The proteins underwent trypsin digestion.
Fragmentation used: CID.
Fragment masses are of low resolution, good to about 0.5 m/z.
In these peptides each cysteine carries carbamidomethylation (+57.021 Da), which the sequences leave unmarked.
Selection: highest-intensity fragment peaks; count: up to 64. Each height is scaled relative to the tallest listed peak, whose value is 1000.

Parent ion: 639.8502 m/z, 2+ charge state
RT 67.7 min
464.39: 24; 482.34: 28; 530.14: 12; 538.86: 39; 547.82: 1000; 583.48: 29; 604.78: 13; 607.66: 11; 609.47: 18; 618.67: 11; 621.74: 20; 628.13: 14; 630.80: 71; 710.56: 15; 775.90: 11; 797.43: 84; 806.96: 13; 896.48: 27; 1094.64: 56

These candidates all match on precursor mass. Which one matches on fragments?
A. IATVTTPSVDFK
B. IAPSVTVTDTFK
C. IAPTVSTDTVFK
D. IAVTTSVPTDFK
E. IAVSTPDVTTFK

Best fit: C
Matched b and y ions per candidate: 3 for A, 4 for B, 8 for C, 4 for D and 5 for E.

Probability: 99%
Ions assigned: 797.43 y7 | 896.48 y8 | 1094.64 y10 | 547.82 y10^2 | 583.48 y11^2 | 482.34 b5 | 538.86 y10-H2O^2 | 464.39 b5-H2O | 630.80 p-H2O^2